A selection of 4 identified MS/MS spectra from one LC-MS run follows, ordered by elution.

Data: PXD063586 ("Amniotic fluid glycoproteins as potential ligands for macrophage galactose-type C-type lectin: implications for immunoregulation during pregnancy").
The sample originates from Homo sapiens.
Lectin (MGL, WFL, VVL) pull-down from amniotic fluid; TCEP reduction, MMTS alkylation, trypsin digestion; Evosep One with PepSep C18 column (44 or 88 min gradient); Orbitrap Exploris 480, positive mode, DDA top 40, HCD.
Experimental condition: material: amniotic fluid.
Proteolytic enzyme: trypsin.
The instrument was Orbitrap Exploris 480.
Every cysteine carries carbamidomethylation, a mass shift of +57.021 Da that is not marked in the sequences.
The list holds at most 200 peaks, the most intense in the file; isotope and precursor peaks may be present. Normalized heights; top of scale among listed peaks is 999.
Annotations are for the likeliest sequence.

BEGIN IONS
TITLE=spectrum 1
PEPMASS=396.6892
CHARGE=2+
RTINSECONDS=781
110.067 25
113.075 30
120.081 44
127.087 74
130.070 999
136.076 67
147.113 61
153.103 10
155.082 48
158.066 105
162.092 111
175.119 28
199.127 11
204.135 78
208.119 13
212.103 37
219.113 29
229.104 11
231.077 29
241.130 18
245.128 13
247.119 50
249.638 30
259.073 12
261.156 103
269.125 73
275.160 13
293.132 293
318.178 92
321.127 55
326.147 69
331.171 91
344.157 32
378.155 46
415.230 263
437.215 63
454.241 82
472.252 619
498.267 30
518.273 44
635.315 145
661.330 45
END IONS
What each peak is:
- 127.087: int GP-CO
- 130.070: a1
- 136.076: Imm-Y
- 147.113: y1
- 155.082: int GP
- 158.066: b1
- 204.135: y2
- 208.119: y5++
- 212.103: int GPG
- 261.156: y3
- 269.125: int GPGG
- 293.132: a2
- 318.178: y4
- 321.127: b2
- 415.230: y5
- 472.252: y6
- 635.315: y7
ID: [Delta:H(2)C(2)]-MYGPGGGK, 85%
Intensity explained: 76%

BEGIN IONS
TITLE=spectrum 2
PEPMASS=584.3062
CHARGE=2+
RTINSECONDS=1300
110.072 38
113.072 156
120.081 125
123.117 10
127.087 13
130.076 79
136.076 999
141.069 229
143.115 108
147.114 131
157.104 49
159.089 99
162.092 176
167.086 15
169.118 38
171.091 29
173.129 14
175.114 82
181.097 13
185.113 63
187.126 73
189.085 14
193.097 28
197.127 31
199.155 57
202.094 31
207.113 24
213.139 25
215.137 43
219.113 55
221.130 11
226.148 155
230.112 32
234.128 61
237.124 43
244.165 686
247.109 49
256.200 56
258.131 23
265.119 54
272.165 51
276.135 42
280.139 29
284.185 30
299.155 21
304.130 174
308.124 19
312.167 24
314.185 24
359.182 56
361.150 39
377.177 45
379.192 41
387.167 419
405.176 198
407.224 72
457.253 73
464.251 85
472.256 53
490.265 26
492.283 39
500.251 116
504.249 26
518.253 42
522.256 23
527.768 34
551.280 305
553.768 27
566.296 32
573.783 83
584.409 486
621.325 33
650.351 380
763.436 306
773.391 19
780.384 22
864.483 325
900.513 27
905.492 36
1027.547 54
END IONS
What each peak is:
- 113.072: a2
- 136.076: Imm-Y
- 147.114: y1
- 197.127: int TL-H2O
- 215.137: int TL
- 237.124: int YT-CO
- 244.165: y2
- 247.109: int YT-H2O
- 265.119: int YT
- 276.135: a3
- 304.130: b3
- 308.124: int SGY
- 387.167: b4-H2O
- 405.176: b4
- 407.224: y3
- 464.251: y4
- 490.265: a5
- 500.251: b5-H2O
- 518.253: b5
- 551.280: y5
- 650.351: y6
- 763.436: y7
- 864.483: y8
- 1027.547: y9
ID: [Delta:H(2)C(2)]-GGYTLVSGYPK, 90%
Intensity explained: 60%

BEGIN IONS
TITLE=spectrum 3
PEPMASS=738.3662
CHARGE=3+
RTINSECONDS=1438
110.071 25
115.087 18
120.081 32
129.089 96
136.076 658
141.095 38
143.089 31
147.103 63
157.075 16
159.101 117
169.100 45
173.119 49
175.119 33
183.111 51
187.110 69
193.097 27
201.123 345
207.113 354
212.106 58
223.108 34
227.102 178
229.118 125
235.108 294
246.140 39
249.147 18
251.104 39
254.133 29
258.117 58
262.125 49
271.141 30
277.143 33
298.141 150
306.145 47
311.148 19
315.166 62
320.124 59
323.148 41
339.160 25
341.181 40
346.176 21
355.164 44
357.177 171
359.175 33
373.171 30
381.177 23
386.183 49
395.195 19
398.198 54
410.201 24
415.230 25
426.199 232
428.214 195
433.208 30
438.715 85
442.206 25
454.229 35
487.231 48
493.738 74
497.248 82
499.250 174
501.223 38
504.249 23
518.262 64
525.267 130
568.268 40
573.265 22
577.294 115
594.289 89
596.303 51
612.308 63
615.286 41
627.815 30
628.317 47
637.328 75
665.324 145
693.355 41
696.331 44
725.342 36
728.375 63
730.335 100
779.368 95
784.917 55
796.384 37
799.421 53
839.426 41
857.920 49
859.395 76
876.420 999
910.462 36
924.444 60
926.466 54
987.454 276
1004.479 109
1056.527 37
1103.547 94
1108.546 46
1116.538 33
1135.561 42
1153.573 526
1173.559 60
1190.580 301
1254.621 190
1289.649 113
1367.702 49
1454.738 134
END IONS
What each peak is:
- 120.081: Imm-F
- 201.123: a2
- 227.102: int PE
- 229.118: b2
- 271.141: int QAA
- 298.141: int APE
- 315.166: int QVS
- 357.177: b3
- 373.171: y3-NH3
- 410.201: b4-H2O
- 426.199: int PEAQ
- 428.214: b4
- 438.715: y7++
- 487.231: int QPNF
- 493.738: y8-H2O++
- 499.250: b5
- 518.262: y4
- 525.267: int PEAQV
- 596.303: b6
- 615.286: int PNFQQ
- 665.324: y5
- 725.342: b7
- 779.368: y6
- 796.384: b8
- 857.920: y15++
- 859.395: y7-NH3
- 876.420: y7
- 924.444: b9
- 987.454: y8-NH3
- 1004.479: y8
- 1103.547: y9
- 1173.559: y10-NH3
- 1190.580: y10
- 1289.649: y11
ID: DLQAAPEAQVSVQPNFQQDK, 99%
Intensity explained: 48%
Peptide ends: one end was not made by the enzyme

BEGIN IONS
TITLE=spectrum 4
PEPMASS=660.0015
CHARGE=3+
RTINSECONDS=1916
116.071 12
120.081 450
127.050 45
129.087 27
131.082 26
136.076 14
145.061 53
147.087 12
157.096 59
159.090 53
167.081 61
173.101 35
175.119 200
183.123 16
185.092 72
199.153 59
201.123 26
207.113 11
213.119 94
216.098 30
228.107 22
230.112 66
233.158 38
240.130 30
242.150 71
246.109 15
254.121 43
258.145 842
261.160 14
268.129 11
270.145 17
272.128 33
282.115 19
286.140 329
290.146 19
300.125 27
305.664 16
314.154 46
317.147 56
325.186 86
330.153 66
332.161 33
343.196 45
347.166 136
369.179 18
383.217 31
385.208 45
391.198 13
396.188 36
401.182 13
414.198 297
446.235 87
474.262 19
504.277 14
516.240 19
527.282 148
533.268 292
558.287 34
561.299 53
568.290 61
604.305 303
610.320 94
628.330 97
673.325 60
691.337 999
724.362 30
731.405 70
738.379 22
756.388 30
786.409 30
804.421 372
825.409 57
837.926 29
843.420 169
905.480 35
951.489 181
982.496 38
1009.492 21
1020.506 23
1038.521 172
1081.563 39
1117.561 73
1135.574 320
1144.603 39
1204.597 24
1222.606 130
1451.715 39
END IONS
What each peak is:
- 175.119: y1
- 246.109: int SAS
- 258.145: int ASV
- 290.146: y2
- 317.147: int TQS
- 325.186: int QLT-H2O
- 343.196: int QLT
- 347.166: y3
- 385.208: int PSSL
- 414.198: int TQSP
- 446.235: y4
- 516.240: y5-NH3
- 533.268: y5
- 568.290: b5-H2O
- 604.305: y6
- 673.325: y7-H2O
- 691.337: y7
- 786.409: y8-H2O
- 804.421: y8
ID: CAIQLTQSPSSLSASVGDR selected as M+1, 90%
Intensity explained: 49%